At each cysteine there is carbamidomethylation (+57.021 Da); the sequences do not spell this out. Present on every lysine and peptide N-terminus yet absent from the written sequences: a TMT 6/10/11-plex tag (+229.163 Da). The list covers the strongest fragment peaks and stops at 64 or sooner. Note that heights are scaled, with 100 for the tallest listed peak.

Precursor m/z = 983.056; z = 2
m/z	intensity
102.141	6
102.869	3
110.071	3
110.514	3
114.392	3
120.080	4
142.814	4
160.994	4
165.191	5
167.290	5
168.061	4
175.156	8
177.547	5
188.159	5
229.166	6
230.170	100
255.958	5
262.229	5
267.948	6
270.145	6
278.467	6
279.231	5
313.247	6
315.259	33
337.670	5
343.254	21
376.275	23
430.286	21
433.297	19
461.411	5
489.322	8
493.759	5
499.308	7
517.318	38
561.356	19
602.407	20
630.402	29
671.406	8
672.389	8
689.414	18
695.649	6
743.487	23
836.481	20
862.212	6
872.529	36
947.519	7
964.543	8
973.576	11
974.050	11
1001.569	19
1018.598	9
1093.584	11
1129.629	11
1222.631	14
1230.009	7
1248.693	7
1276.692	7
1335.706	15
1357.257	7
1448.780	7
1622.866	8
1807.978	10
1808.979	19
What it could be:
  ISSLLEEQFQQGK 99%
Elemental formula: C82[13C]8H147N19[15N]2O27 | Explained intensity: 75% | Backbone bonds with an ion: 12 of 12 | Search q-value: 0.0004 | Protein: Small ribosomal subunit protein eS8 (Rps8, P62242) | Protein positions: 158-170 | Protein's organism: Mus musculus | Stretches of unproven order: none
Fragment annotation: 120.08 is Imm-F, 230.17 is tag ion, 315.26 is a1, 343.25 is b1, 376.28 is y1, 430.29 is b2, 433.30 is y2, 489.32 is a3, 499.31 is b3-H2O, 517.32 is b3, 561.36 is y3, 602.41 is a4, 630.40 is b4, 671.41 is y4-H2O, 672.39 is y4-NH3, 689.41 is y4, 743.49 is b5, 836.48 is y5, 872.53 is b6, 947.52 is y6-NH3, 964.54 is y6, 973.58 is a7, 974.05 is parent-H2O^2, 1001.57 is b7, 1093.58 is y7, 1129.63 is b8, 1222.63 is y8, 1276.69 is b9, 1335.71 is y9, 1622.87 is y12

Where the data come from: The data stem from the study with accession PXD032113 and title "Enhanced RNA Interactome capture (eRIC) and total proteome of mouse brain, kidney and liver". The specimen is from Mus musculus. Sample details: strain: C57BL/6J; genotype: wild type. The sample was digested using trypsin. Run on Orbitrap Fusion Lumos.